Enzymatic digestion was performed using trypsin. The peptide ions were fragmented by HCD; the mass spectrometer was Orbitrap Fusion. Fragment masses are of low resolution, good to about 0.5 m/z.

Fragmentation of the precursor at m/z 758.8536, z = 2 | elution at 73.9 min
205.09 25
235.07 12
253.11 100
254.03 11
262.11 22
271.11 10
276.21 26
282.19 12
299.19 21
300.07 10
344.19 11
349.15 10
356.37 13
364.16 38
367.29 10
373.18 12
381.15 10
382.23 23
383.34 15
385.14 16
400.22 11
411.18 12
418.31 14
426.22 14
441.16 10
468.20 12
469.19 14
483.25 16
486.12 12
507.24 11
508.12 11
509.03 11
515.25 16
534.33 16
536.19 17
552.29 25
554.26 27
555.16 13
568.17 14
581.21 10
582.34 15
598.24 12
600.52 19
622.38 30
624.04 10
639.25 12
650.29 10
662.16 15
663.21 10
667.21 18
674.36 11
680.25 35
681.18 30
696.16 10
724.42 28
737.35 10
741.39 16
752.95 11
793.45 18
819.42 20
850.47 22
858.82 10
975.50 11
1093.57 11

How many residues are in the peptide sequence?
Number of residues: 15.

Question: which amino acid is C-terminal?
The residue is methionine (M).

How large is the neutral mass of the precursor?
The expression (m/z − 1.00728) × 2 evaluates to 1515.693 Da.

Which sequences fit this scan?
AGFYDIGIGAGLESM(ox)
Conf.: high, 99%

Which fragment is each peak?
253.11 -> y2+, 382.23 -> y3+, 552.29 -> y5+, 680.25 -> y7+, 793.45 -> y8+, 850.47 -> y9+, 276.21 -> b3+, 554.26 -> b5+, 724.42 -> b7+, 364.16 -> y3-H2O+, 534.33 -> y5-H2O+, 536.19 -> b5-H2O+, 819.42 -> b8-H2O+, 411.18 -> a4+, 555.16 -> b5+ iso1

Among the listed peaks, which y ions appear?
y2, y3, y5, y7, y8 and y9.